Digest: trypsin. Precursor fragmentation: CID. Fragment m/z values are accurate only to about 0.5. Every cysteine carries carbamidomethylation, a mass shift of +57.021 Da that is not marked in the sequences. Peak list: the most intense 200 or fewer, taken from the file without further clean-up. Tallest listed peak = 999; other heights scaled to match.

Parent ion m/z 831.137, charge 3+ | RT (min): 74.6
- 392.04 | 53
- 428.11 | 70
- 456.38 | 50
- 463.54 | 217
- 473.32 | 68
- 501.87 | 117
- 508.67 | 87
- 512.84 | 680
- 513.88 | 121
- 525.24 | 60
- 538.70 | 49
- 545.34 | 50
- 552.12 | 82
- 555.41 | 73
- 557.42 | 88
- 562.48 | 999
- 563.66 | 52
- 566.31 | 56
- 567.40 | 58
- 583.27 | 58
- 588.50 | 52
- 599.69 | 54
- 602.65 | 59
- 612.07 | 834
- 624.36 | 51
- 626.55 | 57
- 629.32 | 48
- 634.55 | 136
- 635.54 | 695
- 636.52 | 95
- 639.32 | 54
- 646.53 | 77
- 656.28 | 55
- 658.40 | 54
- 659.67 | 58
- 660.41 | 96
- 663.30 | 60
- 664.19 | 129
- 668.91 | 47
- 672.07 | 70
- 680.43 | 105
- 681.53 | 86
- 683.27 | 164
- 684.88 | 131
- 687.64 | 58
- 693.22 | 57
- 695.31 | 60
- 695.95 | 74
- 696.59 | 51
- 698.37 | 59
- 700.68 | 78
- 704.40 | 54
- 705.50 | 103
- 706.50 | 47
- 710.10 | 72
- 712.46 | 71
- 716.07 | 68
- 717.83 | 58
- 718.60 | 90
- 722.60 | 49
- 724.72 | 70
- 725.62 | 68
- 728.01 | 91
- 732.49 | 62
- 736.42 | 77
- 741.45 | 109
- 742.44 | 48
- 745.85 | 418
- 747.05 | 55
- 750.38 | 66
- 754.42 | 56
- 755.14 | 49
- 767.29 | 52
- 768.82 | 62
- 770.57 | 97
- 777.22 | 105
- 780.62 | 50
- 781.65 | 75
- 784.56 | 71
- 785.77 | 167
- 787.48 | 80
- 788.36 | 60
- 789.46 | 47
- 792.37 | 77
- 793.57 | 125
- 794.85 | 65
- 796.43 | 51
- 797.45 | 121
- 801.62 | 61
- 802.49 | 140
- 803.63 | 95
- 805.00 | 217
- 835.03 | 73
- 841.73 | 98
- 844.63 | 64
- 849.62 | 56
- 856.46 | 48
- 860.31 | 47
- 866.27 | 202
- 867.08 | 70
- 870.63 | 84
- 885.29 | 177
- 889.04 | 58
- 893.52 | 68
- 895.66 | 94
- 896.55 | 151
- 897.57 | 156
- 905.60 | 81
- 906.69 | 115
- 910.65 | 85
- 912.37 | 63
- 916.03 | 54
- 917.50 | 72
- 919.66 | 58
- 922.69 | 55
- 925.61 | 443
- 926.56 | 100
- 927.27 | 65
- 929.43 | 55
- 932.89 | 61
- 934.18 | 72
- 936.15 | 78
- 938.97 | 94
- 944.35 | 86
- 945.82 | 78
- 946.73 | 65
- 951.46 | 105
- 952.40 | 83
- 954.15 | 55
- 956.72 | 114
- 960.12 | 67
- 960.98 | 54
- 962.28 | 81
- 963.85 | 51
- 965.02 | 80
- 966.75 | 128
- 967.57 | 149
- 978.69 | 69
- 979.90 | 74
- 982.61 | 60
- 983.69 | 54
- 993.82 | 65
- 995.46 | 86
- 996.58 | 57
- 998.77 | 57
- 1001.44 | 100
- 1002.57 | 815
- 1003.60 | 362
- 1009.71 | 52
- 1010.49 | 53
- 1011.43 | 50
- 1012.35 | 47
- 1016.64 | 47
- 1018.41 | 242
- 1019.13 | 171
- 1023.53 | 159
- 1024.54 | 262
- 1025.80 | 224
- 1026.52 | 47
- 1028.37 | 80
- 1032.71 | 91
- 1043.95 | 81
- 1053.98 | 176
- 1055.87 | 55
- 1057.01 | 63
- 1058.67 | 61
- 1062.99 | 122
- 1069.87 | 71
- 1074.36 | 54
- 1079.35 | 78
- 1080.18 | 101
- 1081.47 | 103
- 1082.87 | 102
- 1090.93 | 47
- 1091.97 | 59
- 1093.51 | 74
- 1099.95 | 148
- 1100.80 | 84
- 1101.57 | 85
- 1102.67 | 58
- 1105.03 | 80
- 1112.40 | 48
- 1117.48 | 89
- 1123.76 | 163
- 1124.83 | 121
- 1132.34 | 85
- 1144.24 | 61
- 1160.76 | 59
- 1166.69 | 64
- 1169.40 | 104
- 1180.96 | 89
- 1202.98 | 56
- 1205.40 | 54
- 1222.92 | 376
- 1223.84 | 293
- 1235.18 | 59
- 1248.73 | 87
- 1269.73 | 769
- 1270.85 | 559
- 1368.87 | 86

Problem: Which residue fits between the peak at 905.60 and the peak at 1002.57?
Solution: Taking the difference yields 96.97, in agreement with proline (P), residue mass 97.05.

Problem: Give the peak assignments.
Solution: 634.55 (y4); 705.50 (y5); 905.60 (y7); 1002.57 (y8); 1101.57 (y9); 1269.73 (y11); 635.54 (y11(2+)); 1368.87 (y12); 684.88 (y12(2+)); 741.45 (b6); 925.61 (b8); 463.54 (b8(2+)); 1024.54 (b9); 512.84 (b9(2+)); 1123.76 (b10); 562.48 (b10(2+)); 1222.92 (b11); 612.07 (b11(2+)); 660.41 (b12(2+)); 745.85 (b14(2+)); 706.50 (y5 isotope); 742.44 (b6 isotope); 926.56 (b8 isotope); 1003.60 (y8 isotope); 1102.67 (y9 isotope); 1124.83 (b10 isotope); 1223.84 (b11 isotope); 1270.85 (y11 isotope)

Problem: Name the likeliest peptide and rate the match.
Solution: HYIVDLLAVVVPAVPTVAWLCR (0.99)

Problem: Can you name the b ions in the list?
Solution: b6, b8, b9, b10, b11, b12 and b14.